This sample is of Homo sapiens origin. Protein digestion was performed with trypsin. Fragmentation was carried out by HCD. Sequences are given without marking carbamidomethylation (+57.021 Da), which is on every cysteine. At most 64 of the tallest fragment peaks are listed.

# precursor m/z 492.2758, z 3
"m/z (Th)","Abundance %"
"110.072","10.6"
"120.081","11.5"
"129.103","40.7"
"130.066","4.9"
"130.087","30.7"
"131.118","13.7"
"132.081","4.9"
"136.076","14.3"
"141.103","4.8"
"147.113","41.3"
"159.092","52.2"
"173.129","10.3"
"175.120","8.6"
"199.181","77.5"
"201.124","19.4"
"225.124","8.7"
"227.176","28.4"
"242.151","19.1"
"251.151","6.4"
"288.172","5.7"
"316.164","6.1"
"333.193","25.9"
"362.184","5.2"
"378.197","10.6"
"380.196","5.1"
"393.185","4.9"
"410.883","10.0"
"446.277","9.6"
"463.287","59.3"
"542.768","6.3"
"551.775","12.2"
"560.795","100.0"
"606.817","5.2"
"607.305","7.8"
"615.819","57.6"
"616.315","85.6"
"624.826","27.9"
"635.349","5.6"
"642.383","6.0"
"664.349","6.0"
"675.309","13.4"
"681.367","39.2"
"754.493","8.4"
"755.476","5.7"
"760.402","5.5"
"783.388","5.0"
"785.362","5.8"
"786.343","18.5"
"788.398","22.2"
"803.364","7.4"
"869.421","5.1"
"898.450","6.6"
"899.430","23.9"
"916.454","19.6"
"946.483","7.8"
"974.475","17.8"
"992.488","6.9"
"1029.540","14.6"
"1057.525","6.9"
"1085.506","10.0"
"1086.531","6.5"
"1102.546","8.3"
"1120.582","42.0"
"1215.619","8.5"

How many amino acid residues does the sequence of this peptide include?
11 residues long.

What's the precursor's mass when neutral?
It is 1473.806 Da, since (m/z − 1.00728) × 3 gives that value.

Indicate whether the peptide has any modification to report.
Nope.

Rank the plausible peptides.
ILQPERYELWK
Confidence: confident, 99%

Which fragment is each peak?
y_1-H2O at 129.103, y_1-NH3 at 130.087, immonium Y at 136.076, y_1 at 147.113, immonium W at 159.092, a_2 at 199.181, b_2 at 227.176, int LQ at 242.151, y_2-NH3 at 316.164, y_2 at 333.193, y_3 at 446.277, y_8 2+ at 560.795, y_9-H2O 2+ at 615.819, y_9-NH3 2+ at 616.315, y_9 2+ at 624.826, int PERYE at 675.309, y_10 2+ at 681.367, int PERYEL at 788.398, b_8 at 1029.540, y_8 at 1120.582

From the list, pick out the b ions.
b2 and b8.

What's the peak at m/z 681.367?
It is y_10 2+ at m/z 681.367: the last 10 residues (LQPERYELWK), charge 2+.